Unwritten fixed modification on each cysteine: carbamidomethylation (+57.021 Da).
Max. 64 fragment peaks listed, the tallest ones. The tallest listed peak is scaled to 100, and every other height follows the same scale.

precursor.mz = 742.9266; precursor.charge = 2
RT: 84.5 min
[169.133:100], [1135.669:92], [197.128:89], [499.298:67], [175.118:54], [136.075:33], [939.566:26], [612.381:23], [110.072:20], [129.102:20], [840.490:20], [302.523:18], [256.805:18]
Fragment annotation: {"136.075": "imm Y", "169.133": "internal VP-CO", "175.118": "y1", "197.128": "internal VP", "499.298": "y5", "612.381": "y6", "840.490": "y8", "939.566": "y9", "1135.669": "y11"}
Proposed peptides:
1) YSVPVVEVIGPAVR, probability 0.90
Modifications: none | Calculated mass: 1483.8399 Da | Intensity explained: 87% | Bond coverage: 6 of 13 | Precursor neutral mass: 1483.839 Da

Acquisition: Organism: Microbacterium sp. LEw-1055. Sample details: strain: Viu22. Digested with trypsin. The spectra were recorded on Q Exactive HF.